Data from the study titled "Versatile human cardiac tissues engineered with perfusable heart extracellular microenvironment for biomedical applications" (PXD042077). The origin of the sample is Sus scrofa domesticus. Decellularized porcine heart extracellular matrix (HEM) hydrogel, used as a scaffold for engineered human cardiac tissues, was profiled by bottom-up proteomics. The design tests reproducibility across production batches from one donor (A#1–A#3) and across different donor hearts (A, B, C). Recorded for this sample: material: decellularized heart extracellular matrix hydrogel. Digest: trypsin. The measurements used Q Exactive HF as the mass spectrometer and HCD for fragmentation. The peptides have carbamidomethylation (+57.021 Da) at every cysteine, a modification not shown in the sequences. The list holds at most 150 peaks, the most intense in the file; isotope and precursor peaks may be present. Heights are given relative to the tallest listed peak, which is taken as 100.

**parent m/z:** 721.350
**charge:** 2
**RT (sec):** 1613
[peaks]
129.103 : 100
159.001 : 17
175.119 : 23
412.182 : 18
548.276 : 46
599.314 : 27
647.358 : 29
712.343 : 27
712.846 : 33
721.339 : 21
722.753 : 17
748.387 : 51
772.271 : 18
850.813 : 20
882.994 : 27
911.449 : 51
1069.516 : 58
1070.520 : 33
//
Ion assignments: 175.119: y1, 412.182: b4-H2O, 548.276: y5, 599.314: y11^2+, 647.358: y6, 712.343: prec-H2O^2+, 712.846: prec-NH3^2+, 748.387: y7, 911.449: y8, 1069.516: y10, 1070.520: y10 13C
Proposed peptides:
1. EDKGTYTVTASNR: confident, 99%
Molecular formula: C59H96N18O24
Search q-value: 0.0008
Precursor neutral mass: 1440.685 Da
Residues the ladder does not order: E1-D2, G4-T5, T9-N12